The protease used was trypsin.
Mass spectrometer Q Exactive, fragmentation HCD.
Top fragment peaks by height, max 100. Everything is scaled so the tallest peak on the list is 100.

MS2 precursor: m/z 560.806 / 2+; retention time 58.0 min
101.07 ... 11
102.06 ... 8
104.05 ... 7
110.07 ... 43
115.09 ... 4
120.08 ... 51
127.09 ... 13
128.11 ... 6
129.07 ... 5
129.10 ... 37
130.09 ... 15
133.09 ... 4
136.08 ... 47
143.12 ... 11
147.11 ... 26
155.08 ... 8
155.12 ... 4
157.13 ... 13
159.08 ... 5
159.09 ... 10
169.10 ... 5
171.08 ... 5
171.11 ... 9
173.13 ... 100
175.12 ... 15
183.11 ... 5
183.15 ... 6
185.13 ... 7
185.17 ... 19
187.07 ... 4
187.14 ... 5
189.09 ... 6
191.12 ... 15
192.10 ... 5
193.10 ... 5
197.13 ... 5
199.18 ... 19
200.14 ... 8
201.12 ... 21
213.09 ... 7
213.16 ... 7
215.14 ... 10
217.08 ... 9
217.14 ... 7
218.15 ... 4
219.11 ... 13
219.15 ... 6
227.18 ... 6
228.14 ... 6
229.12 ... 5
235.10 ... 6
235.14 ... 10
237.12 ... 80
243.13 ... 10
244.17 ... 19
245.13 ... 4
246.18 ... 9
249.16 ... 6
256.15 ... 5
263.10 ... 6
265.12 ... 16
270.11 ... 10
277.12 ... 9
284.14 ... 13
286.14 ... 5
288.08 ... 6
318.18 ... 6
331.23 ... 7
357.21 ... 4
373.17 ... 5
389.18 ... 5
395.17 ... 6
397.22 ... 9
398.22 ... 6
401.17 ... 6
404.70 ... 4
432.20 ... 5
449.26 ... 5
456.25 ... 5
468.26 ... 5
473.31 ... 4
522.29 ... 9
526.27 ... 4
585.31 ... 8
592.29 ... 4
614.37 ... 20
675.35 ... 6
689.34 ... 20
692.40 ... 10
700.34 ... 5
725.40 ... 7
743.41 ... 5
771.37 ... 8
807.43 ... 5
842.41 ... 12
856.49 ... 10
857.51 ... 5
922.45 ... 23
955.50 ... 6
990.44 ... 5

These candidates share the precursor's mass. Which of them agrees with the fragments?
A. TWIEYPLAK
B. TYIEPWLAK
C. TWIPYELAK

B, that is, TYIEPWLAK. Series b and y, matched ions: 3 for A, 7 for B and 3 for C.

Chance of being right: 0.99
Assignments:
m/z 237.12: a2
m/z 136.08: imm. Y
m/z 129.10: y1-18
m/z 147.11: y1
m/z 201.12: y2-17
m/z 614.37: y5
m/z 265.12: b2
m/z 130.09: y1-17
m/z 159.09: imm. W
m/z 856.49: y7
m/z 397.22: internal-PWL
m/z 102.06: imm. E
m/z 200.14: y2-18
m/z 331.23: y3
m/z 725.40: y6-18
m/z 468.26: internal-PWLA
m/z 743.41: y6
m/z 526.27: internal-IEPW
m/z 218.15: y2